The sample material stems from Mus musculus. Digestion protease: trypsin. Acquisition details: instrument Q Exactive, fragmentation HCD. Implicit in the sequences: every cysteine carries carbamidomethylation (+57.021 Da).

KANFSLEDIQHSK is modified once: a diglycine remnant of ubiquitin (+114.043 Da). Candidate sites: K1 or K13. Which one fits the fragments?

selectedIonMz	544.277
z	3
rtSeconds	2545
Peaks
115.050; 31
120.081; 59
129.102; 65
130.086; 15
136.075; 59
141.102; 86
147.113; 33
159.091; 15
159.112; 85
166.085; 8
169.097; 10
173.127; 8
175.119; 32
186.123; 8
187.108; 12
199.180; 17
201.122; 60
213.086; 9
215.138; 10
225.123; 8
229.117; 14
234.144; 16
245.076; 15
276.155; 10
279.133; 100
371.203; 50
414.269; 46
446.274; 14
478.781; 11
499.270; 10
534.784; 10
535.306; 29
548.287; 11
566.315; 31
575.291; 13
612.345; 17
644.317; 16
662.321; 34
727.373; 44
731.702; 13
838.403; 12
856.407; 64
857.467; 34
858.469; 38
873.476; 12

Looking at y3 at 371.203, y6 at 727.373 and y7 at 856.407, the match is with K1, not with K13. Result: site K1, K[+114.0429]ANFSLEDIQHSK.

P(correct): 99%
Fragment matches: immonium F 120.081, y1-H2O 129.102, y1-NH3 130.086, y1 147.113, y2 234.144, y3 371.203, b4 575.291, y5 612.345, b5-H2O 644.317, b5 662.321, y6 727.373, y7-H2O 838.403, y7 856.407